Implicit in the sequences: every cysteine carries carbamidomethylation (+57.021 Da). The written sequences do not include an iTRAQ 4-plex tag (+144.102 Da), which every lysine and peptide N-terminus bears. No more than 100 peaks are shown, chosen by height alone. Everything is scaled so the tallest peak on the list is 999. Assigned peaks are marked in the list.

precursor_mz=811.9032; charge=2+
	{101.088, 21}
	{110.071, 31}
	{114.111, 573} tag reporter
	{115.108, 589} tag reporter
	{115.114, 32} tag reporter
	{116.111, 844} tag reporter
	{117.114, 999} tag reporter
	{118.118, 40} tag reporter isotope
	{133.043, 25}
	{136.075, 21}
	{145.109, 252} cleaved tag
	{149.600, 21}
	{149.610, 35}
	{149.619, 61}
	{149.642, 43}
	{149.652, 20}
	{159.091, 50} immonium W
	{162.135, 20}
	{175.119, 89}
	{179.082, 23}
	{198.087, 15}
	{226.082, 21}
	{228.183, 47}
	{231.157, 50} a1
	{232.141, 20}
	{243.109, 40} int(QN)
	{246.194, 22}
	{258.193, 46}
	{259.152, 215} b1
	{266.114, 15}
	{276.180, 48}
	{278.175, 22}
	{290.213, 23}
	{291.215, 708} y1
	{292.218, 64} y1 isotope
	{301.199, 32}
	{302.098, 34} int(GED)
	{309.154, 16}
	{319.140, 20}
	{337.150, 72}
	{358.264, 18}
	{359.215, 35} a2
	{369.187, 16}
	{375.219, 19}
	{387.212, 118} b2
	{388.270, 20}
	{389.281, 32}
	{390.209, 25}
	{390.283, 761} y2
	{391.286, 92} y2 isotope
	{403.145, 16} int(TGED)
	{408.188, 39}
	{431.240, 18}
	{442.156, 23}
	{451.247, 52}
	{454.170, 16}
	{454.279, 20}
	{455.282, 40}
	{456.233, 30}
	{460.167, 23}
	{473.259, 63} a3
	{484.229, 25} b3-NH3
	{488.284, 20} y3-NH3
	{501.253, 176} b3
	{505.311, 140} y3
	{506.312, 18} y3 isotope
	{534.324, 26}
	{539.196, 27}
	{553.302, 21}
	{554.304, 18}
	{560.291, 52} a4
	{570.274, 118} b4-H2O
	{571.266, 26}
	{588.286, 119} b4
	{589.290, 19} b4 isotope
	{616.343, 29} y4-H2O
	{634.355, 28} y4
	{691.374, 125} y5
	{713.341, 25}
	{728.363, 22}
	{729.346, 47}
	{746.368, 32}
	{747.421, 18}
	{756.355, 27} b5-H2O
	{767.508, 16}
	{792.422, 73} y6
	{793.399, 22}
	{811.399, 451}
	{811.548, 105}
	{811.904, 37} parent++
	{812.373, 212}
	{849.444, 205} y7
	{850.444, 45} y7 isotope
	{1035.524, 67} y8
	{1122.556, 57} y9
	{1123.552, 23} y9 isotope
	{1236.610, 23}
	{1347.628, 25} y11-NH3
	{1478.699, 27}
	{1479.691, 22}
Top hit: NQNSWGTGEDVK
Match probability: 99%
Calculated monoisotopic mass: 1621.7940 Da | Error: -1.3 ppm | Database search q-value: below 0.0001 | Protein match: Lamin-B1 (Lmnb1, P14733) | Residues: 518-529

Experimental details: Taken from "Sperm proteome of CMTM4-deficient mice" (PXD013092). The analysed material came from Mus musculus. Sample details: material: sperm; itraq mix: Cmtm4 knockout and wild type. Enzyme: trypsin. The instrument in this experiment was Q Exactive.